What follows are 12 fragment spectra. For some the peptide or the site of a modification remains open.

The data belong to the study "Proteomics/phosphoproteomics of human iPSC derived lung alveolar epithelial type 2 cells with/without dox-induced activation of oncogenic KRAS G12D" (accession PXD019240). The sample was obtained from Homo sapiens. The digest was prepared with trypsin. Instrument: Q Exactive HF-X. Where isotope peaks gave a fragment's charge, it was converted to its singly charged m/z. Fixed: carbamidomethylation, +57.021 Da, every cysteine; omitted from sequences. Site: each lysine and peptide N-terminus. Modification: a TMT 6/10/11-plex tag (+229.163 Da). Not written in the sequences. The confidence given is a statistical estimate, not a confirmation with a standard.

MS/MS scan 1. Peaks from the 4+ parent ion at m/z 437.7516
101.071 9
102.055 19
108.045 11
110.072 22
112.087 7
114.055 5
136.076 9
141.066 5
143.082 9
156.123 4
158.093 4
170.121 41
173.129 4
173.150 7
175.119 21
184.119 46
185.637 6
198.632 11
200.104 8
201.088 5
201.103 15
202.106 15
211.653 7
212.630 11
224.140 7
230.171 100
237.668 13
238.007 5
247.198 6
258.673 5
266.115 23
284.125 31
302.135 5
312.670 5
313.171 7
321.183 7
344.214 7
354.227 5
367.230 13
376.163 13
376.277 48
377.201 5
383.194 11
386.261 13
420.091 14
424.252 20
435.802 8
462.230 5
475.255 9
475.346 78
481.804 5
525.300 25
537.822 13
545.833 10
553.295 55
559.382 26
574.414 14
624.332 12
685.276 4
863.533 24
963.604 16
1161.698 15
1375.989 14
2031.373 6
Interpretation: unknown

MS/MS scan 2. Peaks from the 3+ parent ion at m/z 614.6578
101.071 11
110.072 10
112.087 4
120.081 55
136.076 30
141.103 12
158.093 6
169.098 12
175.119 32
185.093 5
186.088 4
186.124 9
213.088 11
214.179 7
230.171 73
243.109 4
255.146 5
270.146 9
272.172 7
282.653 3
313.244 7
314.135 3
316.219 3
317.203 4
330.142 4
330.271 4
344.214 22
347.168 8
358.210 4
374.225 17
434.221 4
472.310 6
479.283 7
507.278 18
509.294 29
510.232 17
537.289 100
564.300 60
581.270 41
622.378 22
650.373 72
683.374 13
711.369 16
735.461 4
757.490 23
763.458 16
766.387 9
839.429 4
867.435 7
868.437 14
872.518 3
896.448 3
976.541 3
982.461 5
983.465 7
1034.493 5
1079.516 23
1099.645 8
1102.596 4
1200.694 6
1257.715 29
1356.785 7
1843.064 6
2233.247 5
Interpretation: unknown

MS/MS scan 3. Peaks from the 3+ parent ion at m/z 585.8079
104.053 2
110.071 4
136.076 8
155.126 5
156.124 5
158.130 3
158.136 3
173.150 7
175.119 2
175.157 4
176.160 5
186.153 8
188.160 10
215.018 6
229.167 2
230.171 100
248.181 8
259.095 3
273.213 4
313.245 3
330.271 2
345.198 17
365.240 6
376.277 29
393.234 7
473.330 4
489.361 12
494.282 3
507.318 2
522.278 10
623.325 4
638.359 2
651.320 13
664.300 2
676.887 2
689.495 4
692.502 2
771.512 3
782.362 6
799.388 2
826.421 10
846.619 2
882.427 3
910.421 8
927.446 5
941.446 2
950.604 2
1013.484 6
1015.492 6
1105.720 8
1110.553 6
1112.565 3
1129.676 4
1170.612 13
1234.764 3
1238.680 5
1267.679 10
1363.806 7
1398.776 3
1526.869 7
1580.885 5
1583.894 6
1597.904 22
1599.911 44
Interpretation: unknown

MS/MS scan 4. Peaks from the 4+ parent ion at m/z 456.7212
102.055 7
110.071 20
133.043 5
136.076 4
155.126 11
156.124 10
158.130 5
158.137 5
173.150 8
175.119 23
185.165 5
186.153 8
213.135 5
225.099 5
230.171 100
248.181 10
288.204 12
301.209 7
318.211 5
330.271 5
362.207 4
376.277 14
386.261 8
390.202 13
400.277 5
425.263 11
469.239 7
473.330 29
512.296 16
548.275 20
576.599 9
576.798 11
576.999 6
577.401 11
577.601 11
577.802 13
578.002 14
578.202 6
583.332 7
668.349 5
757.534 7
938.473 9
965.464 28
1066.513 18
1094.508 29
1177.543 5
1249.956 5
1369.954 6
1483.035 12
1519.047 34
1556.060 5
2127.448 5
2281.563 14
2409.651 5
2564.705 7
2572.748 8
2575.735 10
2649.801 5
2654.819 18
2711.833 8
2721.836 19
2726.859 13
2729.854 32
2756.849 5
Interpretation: unknown

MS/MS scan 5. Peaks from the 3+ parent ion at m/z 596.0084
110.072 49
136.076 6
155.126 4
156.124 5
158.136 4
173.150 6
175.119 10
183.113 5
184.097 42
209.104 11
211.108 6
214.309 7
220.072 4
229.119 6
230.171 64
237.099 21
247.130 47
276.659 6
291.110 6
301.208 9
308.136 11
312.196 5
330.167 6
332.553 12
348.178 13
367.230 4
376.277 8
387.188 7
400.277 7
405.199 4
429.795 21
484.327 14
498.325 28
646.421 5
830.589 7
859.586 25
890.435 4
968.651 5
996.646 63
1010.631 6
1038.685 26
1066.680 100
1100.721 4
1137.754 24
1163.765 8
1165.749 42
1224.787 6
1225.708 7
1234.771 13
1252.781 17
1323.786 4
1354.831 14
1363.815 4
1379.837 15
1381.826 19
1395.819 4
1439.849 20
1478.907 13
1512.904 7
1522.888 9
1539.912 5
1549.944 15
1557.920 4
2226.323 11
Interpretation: HQGLLKCRCR
Match confidence: 30%
Next best: -
Peak assignments:
| m/z | ion |
|---|---|
| 230.171 | cleaved tag |
| 110.072 | imm H |
| 175.119 | y1 |
| 276.659 | b3 2+ |
| 367.230 | b1 |

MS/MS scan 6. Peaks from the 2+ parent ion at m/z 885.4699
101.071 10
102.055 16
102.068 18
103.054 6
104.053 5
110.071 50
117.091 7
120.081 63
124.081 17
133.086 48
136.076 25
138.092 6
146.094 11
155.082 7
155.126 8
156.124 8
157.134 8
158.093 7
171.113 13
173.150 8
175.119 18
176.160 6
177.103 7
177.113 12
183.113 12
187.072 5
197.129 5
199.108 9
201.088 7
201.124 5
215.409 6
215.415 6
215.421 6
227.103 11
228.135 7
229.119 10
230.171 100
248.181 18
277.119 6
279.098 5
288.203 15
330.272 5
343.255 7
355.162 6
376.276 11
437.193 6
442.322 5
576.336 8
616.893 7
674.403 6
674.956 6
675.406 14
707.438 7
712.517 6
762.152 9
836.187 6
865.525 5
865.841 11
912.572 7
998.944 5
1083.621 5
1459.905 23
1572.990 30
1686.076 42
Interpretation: no reliable match

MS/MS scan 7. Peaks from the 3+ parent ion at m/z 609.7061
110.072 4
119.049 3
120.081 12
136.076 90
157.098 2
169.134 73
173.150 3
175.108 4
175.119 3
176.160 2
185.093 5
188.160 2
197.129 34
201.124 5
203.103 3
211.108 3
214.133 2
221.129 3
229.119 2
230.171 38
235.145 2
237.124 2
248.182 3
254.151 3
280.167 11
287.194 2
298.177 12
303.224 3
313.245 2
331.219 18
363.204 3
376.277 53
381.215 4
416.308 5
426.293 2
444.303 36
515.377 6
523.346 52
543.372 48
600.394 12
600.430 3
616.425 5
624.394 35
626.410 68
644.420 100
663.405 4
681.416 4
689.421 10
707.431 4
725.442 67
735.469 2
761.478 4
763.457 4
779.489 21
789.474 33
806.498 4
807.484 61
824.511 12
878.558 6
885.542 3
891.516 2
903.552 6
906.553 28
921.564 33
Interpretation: unassigned

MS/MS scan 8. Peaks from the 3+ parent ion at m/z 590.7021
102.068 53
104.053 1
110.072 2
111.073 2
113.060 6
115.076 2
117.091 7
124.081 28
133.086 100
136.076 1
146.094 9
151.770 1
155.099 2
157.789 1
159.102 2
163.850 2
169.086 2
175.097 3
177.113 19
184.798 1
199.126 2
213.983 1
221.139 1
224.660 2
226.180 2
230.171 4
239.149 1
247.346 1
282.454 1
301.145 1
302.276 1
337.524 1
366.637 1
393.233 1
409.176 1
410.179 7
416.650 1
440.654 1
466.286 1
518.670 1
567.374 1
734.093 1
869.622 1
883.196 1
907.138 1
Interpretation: not identified

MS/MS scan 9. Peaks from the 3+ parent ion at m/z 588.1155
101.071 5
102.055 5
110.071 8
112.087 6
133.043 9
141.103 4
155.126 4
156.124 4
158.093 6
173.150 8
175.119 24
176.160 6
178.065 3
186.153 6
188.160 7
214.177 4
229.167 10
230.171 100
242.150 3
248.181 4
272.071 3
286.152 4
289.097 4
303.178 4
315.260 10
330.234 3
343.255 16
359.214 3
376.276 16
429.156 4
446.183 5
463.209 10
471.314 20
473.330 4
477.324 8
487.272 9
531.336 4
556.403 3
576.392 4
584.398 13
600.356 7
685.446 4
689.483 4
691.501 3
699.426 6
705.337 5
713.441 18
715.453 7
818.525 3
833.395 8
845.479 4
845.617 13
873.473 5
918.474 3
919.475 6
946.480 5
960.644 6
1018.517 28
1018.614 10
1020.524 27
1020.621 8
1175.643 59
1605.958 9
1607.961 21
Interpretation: unidentified

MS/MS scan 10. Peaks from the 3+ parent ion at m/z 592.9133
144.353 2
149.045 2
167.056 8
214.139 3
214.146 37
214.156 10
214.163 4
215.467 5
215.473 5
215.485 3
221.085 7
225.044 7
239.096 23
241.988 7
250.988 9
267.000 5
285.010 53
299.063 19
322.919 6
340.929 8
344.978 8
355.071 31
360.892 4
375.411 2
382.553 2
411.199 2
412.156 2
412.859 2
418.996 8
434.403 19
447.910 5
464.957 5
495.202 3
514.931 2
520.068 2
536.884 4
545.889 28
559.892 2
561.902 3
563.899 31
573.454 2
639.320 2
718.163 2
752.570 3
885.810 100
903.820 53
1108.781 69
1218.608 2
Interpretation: not identified

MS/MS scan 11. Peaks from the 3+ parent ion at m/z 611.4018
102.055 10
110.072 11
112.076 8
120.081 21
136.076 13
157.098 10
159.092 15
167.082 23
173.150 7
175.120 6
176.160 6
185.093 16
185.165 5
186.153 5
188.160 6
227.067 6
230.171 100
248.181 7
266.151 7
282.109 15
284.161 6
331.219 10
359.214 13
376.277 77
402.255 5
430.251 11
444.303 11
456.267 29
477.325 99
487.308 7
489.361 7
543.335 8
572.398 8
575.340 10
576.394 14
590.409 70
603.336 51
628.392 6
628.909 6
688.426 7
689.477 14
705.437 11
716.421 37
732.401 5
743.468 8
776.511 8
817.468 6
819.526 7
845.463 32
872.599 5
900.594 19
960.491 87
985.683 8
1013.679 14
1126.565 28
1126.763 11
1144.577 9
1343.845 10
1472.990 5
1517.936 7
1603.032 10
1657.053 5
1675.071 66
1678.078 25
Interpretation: EAIKILESLK isolated at M+1
Match confidence: 90%
Next best: -
Monoisotopic mass: 1830.1799 Da
Peak assignments:
| m/z | ion |
|---|---|
| 230.171 | cleaved tag |
| 376.277 | y1 |
| 900.594 | b4 |
| 576.394 | y3 |
| 1013.679 | b5 |
| 359.214 | b1 |
| 430.251 | b2 |
| 1126.763 | b6 |
| 705.437 | y4 |
| 331.219 | a1 |
| 102.055 | imm E |
| 543.335 | b3 |
| 985.683 | a5 |
| 489.361 | y2 |
| 1472.990 | y9 |
| 402.255 | a2 |
| 872.599 | a4 |

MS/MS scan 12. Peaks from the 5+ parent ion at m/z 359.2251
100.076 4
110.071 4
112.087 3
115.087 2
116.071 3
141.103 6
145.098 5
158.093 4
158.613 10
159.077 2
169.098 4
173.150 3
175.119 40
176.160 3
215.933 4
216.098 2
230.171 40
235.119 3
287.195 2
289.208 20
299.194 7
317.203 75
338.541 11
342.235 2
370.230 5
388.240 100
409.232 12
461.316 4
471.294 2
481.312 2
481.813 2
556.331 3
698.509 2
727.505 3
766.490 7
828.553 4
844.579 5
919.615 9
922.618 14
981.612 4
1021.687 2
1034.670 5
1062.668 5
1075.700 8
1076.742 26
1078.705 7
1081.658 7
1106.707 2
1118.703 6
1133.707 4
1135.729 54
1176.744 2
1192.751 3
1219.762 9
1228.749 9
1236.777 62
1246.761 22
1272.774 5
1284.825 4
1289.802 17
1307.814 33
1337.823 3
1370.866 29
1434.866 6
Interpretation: unknown